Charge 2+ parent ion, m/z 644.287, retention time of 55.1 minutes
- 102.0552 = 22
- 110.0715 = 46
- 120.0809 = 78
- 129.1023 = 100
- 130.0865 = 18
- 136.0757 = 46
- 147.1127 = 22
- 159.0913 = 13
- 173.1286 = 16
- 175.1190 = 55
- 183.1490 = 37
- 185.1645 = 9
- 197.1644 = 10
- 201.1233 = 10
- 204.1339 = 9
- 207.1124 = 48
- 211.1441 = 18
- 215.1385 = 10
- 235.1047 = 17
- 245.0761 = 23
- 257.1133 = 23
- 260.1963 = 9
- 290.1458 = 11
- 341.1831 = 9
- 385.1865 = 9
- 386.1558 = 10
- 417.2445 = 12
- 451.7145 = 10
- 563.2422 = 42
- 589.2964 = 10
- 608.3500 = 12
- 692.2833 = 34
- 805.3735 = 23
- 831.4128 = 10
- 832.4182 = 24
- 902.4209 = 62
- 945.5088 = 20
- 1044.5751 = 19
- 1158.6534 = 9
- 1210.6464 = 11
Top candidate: [Formyl]-IDEPLEGSEDR
Estimated confidence: fairly high, 85%
Could also be: another sequence or form - very low, 15%
Modifications: formylation on the N-terminus; Elemental formula: C52H82N14O24; Calculated mass: 1286.5626 Da; Share of listed intensity explained: 30%; Bonds covered: 7 of 10; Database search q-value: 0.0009; From protein: Heterogeneous nuclear ribonucleoprotein K (HNRNPK, P61978); Position in protein: 423-433; Precursor neutral mass: 1286.559 Da; Order taken from the database: I1-D2, G7-E9
Labelled peaks: 175.1190 y1+ +R, 290.1458 y2+ +D, 563.2422 y5+ +GSE, 692.2833 y6+ +E, 805.3735 y7+ +L, 902.4209 y8+ +P, 451.7145 y8++, 257.1133 b2+ +[Formyl]-ID, 386.1558 b3+ +E, 102.0552 imm(E)

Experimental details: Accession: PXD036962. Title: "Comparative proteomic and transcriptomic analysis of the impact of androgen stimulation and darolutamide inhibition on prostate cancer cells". Organism(s): Homo sapiens. The proteins were cleaved with trypsin. Spectra from Q Exactive Plus, fragmentation method HCD.